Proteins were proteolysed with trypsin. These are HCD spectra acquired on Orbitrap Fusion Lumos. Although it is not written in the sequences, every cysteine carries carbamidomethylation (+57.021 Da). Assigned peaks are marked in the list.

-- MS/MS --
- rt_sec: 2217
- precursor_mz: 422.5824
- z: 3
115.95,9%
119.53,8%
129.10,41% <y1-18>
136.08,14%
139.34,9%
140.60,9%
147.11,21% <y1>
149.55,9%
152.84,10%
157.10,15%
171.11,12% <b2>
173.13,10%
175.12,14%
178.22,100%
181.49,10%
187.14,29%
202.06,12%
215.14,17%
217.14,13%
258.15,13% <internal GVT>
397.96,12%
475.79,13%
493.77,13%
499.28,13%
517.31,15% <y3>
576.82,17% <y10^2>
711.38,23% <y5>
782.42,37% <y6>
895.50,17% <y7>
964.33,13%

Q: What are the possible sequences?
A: IGVTLAGHQK[GG]K
Reliability: 99%

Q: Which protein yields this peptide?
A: Ephrin type-B receptor 3 (EPHB3, P54753), residues 968 to 978; the same sequence is also encoded elsewhere (other genes: 1).

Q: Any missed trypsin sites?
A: No missed cleavages.

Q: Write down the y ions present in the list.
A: y1, y3, y5, y6, y7 and y10.

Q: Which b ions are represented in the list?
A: b2.